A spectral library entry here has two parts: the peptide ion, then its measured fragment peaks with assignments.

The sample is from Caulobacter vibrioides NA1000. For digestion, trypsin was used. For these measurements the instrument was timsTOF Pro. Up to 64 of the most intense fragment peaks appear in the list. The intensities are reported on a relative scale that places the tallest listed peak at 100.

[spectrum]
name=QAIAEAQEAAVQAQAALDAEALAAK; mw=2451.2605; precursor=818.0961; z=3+
m/z        int        label
================================
211.108    8
258.107    9          int(QE)
289.183    30         y3
296.153    14
311.138    9
313.184    12         b3
329.146    20         int(EAQ)
333.174    10
343.180    9
353.185    11
368.199    13
382.209    8
384.228    9          b4
402.265    10         y4
428.177    14
447.720    18
483.246    10
496.243    12         b5-NH3
513.271    16         b5
533.268    9
541.777    40
556.307    13         a6
566.307    10
567.276    22         b6-NH3
570.272    14
570.289    16
577.318    9          y12-H2O^2
584.312    27         b6
603.332    9
627.351    12
640.344    9
641.323    9
641.833    14
643.314    9
673.388    8          y7
674.393    9
676.862    19         y14-H2O^2
685.863    8          y14^2
710.375    15
712.362    29         b7
755.388    13
771.375    8          y8-NH3
776.886    12
784.396    9
788.409    33         y8
841.401    95         b8
855.450    8
895.403    9          b9-NH3
901.496    37         y9
901.511    21
912.444    100        b9
965.463    22         b10-H2O
972.509    8
972.534    56         y10
983.480    50         b10
983.487    66
1043.573   42         y11
1082.556   12         b11
1084.558   16
1210.607   24         b12
1370.718   9          y14
1480.728   29         b15
1633.844   17
2308.211   15
Chance of being right: 99%

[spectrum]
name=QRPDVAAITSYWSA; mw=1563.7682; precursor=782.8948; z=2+
m/z        int        label
================================
233.164    52
246.182    12
261.159    39
274.119    16
276.136    15
284.163    12
285.191    14
313.186    14
318.143    12
322.158    12
332.194    28
350.150    16
363.168    44         y3
369.701    17         b7^2
370.202    18
373.191    15
384.227    15
389.216    12
439.229    12
460.258    16
486.274    15
503.293    16
510.269    12
528.277    16
531.297    22
559.274    25
567.272    18
572.326    16
596.317    14         b5
600.333    83
625.264    12
657.325    21
667.350    17         b6
681.360    12
694.853    33         b12^2
696.348    12
728.428    16
738.387    55         b7
758.362    21
771.383    12
784.913    19
786.432    26
823.483    13         a8
851.476    64         b8
857.472    19
902.469    12
928.511    35
934.506    20         b9-H2O
952.517    24
952.520    21         b9
953.521    29
1003.534   88
1021.542   100        b10-H2O
1039.549   45         b10
1057.550   14
1128.592   37
1174.623   26         a11
1184.616   62         b11-H2O
1202.622   88         b11
1389.700   15
1431.710   32
1457.716   13         b13-H2O
1476.745   25
1520.659   12
Chance of being right: 99%

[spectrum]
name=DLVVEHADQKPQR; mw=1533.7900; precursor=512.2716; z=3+
m/z        int        label
================================
201.123    17         a2
229.116    5          b2
250.098    2
267.107    9          int(EH)
303.176    4          y2
315.128    2          int(ADQ)
320.182    6          y5-NH3^2
324.130    3          int(HAD)
328.178    3
347.884    2
357.106    3
366.172    8
382.216    4
383.203    2          y3-NH3
394.177    2
400.230    56         y3
403.883    2
419.079    2
421.726    3          y7^2
435.164    10
437.218    4          int(VEHA)
437.248    4
453.170    5          int(EHAD)
465.245    2          int(VVEH)
481.747    7          y8-NH3^2
495.759    3
499.599    2
504.636    4
528.323    10         y4
536.278    6
552.241    11
554.797    2
559.780    3          b10-NH3^2
563.224    5
580.289    2
581.226    2
604.460    3
609.302    5
634.325    2
639.349    4          y5-NH3
644.837    2          y11-H2O^2
651.309    11
655.378    5
656.384    26         y5
680.304    3
691.310    4
693.351    2          b6
709.318    2
753.391    4          y6-H2O
756.403    2
771.412    25         y6
808.400    4
827.404    3
842.447    42         y7
879.416    9          b8
907.458    4
952.452    2
979.510    90         y8
1090.536   29         y9-H2O
1108.549   38         y9
1207.618   100        y10
1289.678   7          y11-NH3
1306.686   91         y11
1535.807   7
Chance of being right: 99%